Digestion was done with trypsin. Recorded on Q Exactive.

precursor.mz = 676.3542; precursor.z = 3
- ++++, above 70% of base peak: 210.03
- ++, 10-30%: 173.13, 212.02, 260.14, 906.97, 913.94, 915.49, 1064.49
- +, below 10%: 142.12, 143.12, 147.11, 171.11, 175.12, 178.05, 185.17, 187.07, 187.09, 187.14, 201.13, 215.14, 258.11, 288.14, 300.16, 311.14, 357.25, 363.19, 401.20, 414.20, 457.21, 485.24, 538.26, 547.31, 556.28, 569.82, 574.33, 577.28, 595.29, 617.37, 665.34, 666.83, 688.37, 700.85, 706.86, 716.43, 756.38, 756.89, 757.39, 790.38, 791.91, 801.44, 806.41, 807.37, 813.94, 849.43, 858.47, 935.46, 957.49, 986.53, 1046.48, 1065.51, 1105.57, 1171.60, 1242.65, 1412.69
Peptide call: ITGELIASHGLKPDEYQR
Confidence: very high
Formula: C89H143N25O29
Bond coverage: 11 of 17
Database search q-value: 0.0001
Measured neutral mass: 2026.041 Da
Residues the ladder does not order: G3-E4, S8-H9, G10-L11, P13-D14, E15-Q17
Ions assigned:
175.12	y1
187.14	a2
215.14	b2
401.20	b4
577.28	y4-H2O
595.29	y4
665.34	y11++
700.85	y12++
757.39	y13++
807.37	y6
813.94	y14++
906.97	y16++
935.46	y7
957.49	y17++
1105.57	y9